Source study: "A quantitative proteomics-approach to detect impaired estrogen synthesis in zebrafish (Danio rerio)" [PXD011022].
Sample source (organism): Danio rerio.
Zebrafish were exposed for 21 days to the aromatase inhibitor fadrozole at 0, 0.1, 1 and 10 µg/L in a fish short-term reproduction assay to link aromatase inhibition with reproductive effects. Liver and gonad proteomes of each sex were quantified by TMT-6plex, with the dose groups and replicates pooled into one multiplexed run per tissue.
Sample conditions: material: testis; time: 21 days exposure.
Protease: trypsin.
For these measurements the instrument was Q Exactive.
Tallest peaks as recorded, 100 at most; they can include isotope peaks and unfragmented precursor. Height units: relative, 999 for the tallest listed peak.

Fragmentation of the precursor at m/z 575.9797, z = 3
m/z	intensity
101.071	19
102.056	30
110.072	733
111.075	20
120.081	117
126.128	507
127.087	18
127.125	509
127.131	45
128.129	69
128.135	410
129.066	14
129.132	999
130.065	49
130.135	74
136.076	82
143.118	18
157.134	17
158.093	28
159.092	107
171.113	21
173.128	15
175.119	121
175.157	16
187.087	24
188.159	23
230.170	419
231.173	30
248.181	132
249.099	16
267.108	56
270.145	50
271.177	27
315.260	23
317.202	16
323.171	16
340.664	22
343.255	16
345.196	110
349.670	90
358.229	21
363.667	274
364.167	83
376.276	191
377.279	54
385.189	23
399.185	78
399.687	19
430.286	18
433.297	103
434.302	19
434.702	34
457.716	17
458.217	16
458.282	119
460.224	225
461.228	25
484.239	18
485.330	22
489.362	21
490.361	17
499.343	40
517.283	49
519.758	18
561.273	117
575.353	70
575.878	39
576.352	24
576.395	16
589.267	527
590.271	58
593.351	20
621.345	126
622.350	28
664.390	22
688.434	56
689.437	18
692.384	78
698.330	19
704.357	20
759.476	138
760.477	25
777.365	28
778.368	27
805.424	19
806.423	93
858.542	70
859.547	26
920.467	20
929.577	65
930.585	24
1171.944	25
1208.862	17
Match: (tmt)-DDEHAAVALSSLIR [0.99]
Modified residues: a TMT 6/10/11-plex tag on the N-terminus | Formula: C71[13C]4H125N20[15N]O25 | Calculated monoisotopic mass: 1724.9260 Da | Precursor error: -5.1 ppm | Matched intensity: 73% | Order not fixed by the main ion series: L9-I13
Interpreted peaks:
129.132 → tag reporter
110.072 → imm H
589.267 → b3
127.125 → tag reporter
126.128 → tag reporter
230.170 → intact tag
128.135 → tag reporter
363.667 → b4 2+
460.224 → b2
759.476 → y7
175.119 → y1
561.273 → a3
345.196 → b1
364.167 → b4 2+ 13C
399.185 → b5 2+
130.135 → tag reporter
858.542 → y8
128.129 → tag reporter
929.577 → y9
590.271 → b3 13C
688.434 → y6
267.108 → int EH
127.131 → tag reporter
434.702 → b6 2+
231.173 → intact tag 13C
102.056 → imm E
158.093 → y1-NH3
271.177 → y2-NH3
859.547 → y8 13C
760.477 → y7 13C
461.228 → b2 13C
930.585 → y9 13C
171.113 → int AV
111.075 → imm H 13C
399.687 → b5 2+ 13C
519.758 → b8 2+
484.239 → b7 2+
143.118 → int AV-CO
689.437 → y6 13C
317.202 → a1
249.099 → int EH-H2O